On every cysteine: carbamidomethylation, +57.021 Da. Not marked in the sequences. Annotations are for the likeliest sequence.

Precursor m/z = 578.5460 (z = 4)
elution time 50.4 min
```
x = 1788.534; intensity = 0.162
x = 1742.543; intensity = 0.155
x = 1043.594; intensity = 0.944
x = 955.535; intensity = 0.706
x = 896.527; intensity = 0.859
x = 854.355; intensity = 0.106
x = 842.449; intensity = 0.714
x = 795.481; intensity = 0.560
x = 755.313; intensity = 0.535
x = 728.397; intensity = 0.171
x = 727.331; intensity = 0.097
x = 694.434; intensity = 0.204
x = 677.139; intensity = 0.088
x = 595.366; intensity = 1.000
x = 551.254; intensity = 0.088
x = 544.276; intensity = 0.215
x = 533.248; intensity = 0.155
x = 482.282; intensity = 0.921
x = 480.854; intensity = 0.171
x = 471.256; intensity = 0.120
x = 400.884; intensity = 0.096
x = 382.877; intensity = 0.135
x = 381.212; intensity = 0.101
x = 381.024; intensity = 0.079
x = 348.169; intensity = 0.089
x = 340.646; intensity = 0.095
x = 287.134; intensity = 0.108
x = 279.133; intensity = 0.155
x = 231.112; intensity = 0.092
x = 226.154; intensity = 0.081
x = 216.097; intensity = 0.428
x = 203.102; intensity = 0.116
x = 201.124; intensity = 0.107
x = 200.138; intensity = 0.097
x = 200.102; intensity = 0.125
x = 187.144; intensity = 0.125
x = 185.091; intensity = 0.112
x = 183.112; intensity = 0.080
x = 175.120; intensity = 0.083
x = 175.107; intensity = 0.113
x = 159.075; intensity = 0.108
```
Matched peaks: internal TT-CO 175.107 | y1 175.120 | internal TT-H2O 185.091 | internal AQ 200.102 | a2 201.124 | internal TT 203.102 | internal TN 216.097 | internal TNA 287.134 | b6-H2O²⁺ 340.646 | b3-H2O 348.169 | y4 482.282 | b5-H2O 533.248 | b5 551.254 | y5 595.366 | y6 694.434 | b7 755.313 | y7 795.481 | y8 896.527 | y9 1043.594
Rank 1: EVHANM[Oxidation]GVTNAQFTTVIGHLR
Confidence in the match: 90%
Next best: none
Elemental formula: C99H159N31O31S
Calculated monoisotopic mass: 2310.1539 Da
Error: +0.4 ppm
Intensity explained: 63%
Bond coverage: 9 of 20
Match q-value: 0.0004
Residues the ladder does not order: E1-N5, M6-G7, V8-Q12, G18-L20

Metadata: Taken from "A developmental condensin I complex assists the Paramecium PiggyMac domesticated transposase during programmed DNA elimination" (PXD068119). This one is from Paramecium tetraurelia. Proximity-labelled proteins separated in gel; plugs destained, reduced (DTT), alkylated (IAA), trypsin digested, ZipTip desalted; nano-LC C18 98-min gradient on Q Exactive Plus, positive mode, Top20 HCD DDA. The proteins were cleaved with trypsin.